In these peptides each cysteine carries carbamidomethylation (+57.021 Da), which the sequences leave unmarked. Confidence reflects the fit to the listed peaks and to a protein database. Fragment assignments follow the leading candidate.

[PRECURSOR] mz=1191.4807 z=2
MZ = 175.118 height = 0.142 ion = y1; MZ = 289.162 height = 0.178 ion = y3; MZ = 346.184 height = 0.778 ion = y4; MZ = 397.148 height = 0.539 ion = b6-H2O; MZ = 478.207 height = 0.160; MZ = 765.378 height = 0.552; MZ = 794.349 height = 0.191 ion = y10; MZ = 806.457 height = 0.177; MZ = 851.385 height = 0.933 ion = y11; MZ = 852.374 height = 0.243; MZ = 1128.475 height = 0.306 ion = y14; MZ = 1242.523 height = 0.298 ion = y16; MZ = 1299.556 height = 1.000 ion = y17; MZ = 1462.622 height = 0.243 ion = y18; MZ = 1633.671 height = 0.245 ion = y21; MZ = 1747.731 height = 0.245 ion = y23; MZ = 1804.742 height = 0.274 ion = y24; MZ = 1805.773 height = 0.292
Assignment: EGGGGGYGGGGGGYGGGGGYGGGGGGYGGGR
Confidence: 90%
Not ruled out: none
Formula: C97H132N34O38; Error: +1.1 ppm; Explained intensity: 79%; Backbone bonds with an ion: 12 of 30; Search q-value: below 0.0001; Observed mass: 2380.947 Da; Order taken from the database: E1-Y7, G18-Y20, G22-Y27

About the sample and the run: The sample analysed here came from Solanum lycopersicum. The sample: strain: Micro-Tom; material: stamens from 10 mm floral buds. Cleavage enzyme: trypsin. MS/MS acquired on Q Exactive.